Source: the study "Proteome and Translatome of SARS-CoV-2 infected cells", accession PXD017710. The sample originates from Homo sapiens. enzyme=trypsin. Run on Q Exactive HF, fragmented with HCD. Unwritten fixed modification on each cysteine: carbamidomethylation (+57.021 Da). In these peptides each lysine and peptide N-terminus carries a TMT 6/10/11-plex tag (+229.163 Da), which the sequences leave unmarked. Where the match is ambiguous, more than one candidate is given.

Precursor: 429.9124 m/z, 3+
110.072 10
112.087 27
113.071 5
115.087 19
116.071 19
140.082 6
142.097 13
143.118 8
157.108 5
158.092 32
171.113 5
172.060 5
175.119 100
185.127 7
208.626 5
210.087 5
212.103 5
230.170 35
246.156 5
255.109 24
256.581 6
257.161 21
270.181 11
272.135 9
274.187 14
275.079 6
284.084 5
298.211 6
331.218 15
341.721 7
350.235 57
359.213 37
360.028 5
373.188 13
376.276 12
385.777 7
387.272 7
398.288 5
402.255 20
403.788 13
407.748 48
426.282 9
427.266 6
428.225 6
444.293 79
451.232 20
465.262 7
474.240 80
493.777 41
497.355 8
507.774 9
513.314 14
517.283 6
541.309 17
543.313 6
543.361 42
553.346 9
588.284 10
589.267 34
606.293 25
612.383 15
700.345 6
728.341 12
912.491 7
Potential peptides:
#1 EDDRVGLVR 0.99
Mods: only the fixed ones
Formula: C51[13C]4H95N16[15N]O18
Precursor error: +0.6 ppm
Share of listed intensity explained: 67%
Cleavages seen: 8 of 8
Protein: Cation-independent mannose-6-phosphate receptor (IGF2R, P11717)
Taxon: Homo sapiens
Observed mass: 1286.715 Da
Residues the ladder does not order: none
Peaks accounted for: Imm-R-NH3 at 112.087 | internal-GL-CO at 143.118 | y1-H2O+ at 157.108 | y1-NH3+ at 158.092 | internal-GL at 171.113 | y1+ at 175.119 | cleaved tag at 230.170 | y2-NH3+ at 257.161 | internal-VGL at 270.181 | internal-DR at 272.135 | y2+ at 274.187 | a1+ at 331.218 | y6-NH3++ at 341.721 | y6++ at 350.235 | b1+ at 359.213 | b4++ at 373.188 | y3+ at 387.272 | y7++ at 407.748 | y4-H2O+ at 426.282 | y4-NH3+ at 427.266 | internal-DRVG at 428.225 | y4+ at 444.293 | b6++ at 451.232 | y8++ at 465.262 | b2+ at 474.240 | b7++ at 507.774 | y5+ at 543.361 | b3+ at 589.267 | b4-NH3+ at 728.341 | y8-NH3+ at 912.491